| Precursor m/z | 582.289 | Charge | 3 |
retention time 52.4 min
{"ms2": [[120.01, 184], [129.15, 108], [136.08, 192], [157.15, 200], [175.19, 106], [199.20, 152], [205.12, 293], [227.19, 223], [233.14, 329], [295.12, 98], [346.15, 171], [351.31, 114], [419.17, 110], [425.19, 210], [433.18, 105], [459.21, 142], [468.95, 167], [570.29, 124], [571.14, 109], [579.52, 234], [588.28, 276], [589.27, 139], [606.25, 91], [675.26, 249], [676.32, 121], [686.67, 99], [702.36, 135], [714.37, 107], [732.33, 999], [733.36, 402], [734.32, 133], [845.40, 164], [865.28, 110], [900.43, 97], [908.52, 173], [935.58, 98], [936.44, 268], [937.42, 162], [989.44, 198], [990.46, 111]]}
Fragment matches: y1+ at 175.19; y3+ at 425.19; y5+ at 675.26; y6+ at 732.33; y7+ at 845.40; y9+ at 989.44; b2+ at 233.14; b3+ at 346.15; b4+ at 459.21; b9+ at 900.43; y1-H2O+ at 157.15; y6-H2O+ at 714.37; a2+ at 205.12; b12++ or y11++ at 579.52; y4+ or b5+ at 588.28; imm(Y) at 136.08; y5+ M+1 at 676.32; y6+ M+1 at 733.36; y9+ M+1 at 990.46
Interpretation: TMLLQ[Deamidated]PAGSLGSYSYR
Probability correct: 90%
Other possibilities: n/a
Chemical formula: C77H121N19O25S
Monoisotopic mass: 1743.8502 Da
Explained intensity: 61%
Bond coverage: 9 of 15
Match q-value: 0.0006
Species: Homo sapiens

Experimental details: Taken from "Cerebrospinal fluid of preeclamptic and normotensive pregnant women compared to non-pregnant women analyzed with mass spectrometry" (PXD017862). The origin of the sample is Homo sapiens. Proteins were proteolysed with trypsin. MS/MS on Orbitrap Fusion Lumos, fragmentation by HCD. Fragment masses are of low resolution, good to about 0.5 m/z.